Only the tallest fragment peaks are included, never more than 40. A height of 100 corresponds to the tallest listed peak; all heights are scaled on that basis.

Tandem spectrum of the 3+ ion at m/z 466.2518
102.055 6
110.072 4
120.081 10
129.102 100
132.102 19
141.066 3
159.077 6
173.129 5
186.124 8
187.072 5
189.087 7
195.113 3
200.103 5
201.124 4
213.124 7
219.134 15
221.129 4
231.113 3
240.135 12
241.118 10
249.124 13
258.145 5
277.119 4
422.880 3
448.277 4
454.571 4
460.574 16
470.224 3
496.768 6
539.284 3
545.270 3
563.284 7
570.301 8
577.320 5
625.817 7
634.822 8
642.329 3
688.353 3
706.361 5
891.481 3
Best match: KEFTGKEEKTSL, very strong
Chemical formula: C61H101N15O22
Calculated mass: 1395.7246 Da
Error: +6.4 ppm
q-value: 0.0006
Source protein: Fanconi anemia group D2 protein (FANCD2, Q9BXW9)
Species: Homo sapiens
Precursor neutral mass: 1395.734 Da
Peaks accounted for:
102.055 6 Imm-E
110.072 4 ?
120.081 10 Imm-F
129.102 100 ?
132.102 19 y1
141.066 3 int TG-18
159.077 6 int TG
173.129 5 ?
186.124 8 int GK
187.072 5 ?
189.087 7 int TS
195.113 3 ?
200.103 5 ?
201.124 4 y2-18
213.124 7 ?
219.134 15 y2
221.129 4 int FT-28
231.113 3 int FT-18
240.135 12 b2-18
241.118 10 b2-17
249.124 13 int FT
258.145 5 b2
277.119 4 int EF
422.880 3 ?
448.277 4 y4
454.571 4 ?
460.574 16 p-17(3+)
470.224 3 ?
496.768 6 y9(2+)
539.284 3 b9(2+)
545.270 3 b5-18
563.284 7 b5
570.301 8 y10(2+)
577.320 5 y5
625.817 7 y11-18(2+)
634.822 8 y11(2+)
642.329 3 ?
688.353 3 y6-18
706.361 5 y6
891.481 3 y8

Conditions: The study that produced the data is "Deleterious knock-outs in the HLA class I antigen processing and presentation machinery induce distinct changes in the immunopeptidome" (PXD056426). The material is from Homo sapiens. The samples were not digested with a protease. Measured on Q Exactive HF (HCD).